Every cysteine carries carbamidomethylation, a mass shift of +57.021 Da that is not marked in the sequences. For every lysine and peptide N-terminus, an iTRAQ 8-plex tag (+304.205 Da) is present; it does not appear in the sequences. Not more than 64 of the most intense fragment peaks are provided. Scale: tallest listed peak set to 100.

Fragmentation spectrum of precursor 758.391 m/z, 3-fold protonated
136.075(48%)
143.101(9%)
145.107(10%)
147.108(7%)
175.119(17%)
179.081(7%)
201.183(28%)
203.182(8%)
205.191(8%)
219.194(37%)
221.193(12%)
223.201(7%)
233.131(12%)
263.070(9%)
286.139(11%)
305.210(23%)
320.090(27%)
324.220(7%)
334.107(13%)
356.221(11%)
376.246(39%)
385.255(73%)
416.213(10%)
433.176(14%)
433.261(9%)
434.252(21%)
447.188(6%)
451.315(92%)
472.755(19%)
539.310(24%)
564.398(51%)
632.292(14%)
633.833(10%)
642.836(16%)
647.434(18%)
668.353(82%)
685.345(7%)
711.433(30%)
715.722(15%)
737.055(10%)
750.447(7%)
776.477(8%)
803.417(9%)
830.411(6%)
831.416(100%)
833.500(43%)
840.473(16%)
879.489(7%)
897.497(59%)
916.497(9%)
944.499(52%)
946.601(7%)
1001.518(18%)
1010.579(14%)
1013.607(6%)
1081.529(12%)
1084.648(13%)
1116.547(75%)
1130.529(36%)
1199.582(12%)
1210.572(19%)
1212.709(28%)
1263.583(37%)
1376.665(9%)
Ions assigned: 136.075 is imm(Y), 263.070 is internal DM(+15.99), 286.139 is internal LGD, 305.210 is whole tag, 320.090 is internal GDM(+15.99), 324.220 is y3-CH4SO++, 334.107 is internal GEM(+15.99), 356.221 is y3++, 376.246 is b1, 433.176 is internal LGDM(+15.99), 447.188 is internal M(+15.99)LGE, 451.315 is y1, 539.310 is b2, 564.398 is y2, 647.434 is y3-CH4SO, 668.353 is b3, 711.433 is y3, 737.055 is parent-CH4SO+++, 776.477 is y4-CH4SO, 803.417 is a4, 831.416 is b4, 833.500 is y5-CH4SO, 840.473 is y4, 879.489 is y5-H2O, 897.497 is y5, 916.497 is a5, 944.499 is b5, 1001.518 is b6, 1010.579 is y6, 1116.547 is b7, 1199.582 is b8-CH4SO, 1263.583 is b8, 1376.665 is b9
Ranked matches: {"AYEYLGDM(+15.99)LGEM(+15.99)LK": "99%"}
Molecular formula: C87[13C]14H161N21[15N]2O31S2 | Calculated monoisotopic mass: 2272.1581 Da | Explained intensity: 67% | Backbone bonds with an ion: 13 of 13 | Source protein: MI domain-containing protein (PHATRDRAFT_47943, B7G5G1) | Protein positions: 1079-1092 | Species: Phaeodactylum tricornutum | Observed mass: 2272.151 Da

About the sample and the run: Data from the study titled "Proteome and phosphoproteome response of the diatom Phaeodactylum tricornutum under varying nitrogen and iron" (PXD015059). The sample analysed here came from Phaeodactylum tricornutum. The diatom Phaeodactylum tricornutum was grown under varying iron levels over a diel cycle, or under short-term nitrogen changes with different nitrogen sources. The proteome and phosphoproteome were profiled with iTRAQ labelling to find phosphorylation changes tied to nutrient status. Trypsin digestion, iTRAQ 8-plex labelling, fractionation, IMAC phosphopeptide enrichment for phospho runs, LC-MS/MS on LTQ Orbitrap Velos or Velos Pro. Sample conditions: material: cells. Digestion was done with trypsin. Recorded on LTQ Orbitrap Velos.